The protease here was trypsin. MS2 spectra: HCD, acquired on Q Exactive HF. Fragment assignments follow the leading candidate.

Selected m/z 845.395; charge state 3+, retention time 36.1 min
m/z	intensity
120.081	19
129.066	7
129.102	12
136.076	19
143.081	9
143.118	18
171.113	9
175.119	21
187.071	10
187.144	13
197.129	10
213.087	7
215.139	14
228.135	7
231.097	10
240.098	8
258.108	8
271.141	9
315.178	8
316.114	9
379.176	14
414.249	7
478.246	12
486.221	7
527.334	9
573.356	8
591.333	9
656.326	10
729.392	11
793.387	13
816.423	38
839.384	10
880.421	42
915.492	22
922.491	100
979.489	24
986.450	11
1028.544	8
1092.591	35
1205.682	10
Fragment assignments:
- y8+, 880.421
- y8-CH4SO+, 816.423
- y9+, 979.489
- y9-CH4SO+, 915.492
- y1+, 175.119
- imm(F), 120.081
- imm(Y), 136.076
- y3+, 379.176
- y7+, 793.387
- y4+, 478.246
- y7-CH4SO+, 729.392
- y5+, 591.333
- b3+, 271.141
- b2+, 143.081
- y5-CH4SO+, 527.334
- y3-CH4SO+, 315.178
- y4-CH4SO+, 414.249
Peptide call: AAQTESFGYTEEQLVSSDIVGM(ox)R - 90%
Measured neutral mass: 2533.163 Da
Order not fixed by the main ion series: T4-L14, S17-D18, G21-M22